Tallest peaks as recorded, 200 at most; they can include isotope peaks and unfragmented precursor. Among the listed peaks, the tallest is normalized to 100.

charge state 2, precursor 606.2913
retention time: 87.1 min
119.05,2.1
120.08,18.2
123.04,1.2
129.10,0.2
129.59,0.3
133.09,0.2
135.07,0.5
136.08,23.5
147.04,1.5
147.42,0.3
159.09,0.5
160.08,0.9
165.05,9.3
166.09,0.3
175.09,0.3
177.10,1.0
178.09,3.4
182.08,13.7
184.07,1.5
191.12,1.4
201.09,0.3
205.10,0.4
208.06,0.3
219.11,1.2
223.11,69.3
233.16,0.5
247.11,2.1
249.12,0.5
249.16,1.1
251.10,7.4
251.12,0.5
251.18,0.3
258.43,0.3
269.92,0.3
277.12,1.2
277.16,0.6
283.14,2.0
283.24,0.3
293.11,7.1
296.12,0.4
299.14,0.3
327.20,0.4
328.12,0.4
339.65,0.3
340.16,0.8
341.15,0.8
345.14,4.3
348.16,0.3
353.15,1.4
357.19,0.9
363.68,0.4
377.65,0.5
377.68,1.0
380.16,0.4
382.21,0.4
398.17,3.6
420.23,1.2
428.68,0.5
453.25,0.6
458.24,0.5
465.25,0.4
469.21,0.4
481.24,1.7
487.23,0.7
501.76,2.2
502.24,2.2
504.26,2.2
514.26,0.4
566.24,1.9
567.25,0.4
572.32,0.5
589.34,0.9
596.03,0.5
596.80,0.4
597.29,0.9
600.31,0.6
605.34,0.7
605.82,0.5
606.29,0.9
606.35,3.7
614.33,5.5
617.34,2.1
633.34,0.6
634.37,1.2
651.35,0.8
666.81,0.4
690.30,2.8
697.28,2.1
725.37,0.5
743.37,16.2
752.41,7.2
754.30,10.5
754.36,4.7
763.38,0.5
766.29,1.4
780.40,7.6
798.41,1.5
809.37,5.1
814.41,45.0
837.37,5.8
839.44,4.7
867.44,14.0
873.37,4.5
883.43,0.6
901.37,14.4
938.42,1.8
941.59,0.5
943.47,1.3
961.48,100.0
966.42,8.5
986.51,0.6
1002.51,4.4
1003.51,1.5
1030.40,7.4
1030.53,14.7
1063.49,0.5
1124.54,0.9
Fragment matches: 120.08 = immonium F, 136.08 = immonium Y, 182.08 = y1, 191.12 = internal FA-CO, 201.09 = internal AE, 219.11 = internal FA, 223.11 = a2, 249.16 = internal LY-CO, 251.10 = b2, 277.16 = internal LY, 345.14 = y2, 348.16 = internal FAE, 357.19 = internal AER, 377.68 = b6(2+), 380.16 = b3-H2O, 398.17 = b3, 469.21 = b4, 481.24 = y7(2+), 504.26 = internal FAER, 606.29 = p(2+), 614.33 = y4, 725.37 = y5-H2O, 743.37 = y5, 814.41 = y6, 839.44 = a7, 867.44 = b7, 943.47 = y7-H2O, 961.48 = y7, 1124.54 = y8
Best candidate: SYFAERLYY, probability 99%
Modified residues: none | Molecular formula: C59H78N12O16 | Calculated mass: 1210.5659 Da | Precursor neutral mass: 1210.568 Da

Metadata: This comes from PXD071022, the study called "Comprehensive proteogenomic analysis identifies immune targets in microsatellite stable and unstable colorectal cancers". The origin of the sample is Homo sapiens. The peptides were analyzed without enzymatic digestion. Which instrument? Orbitrap Ascend.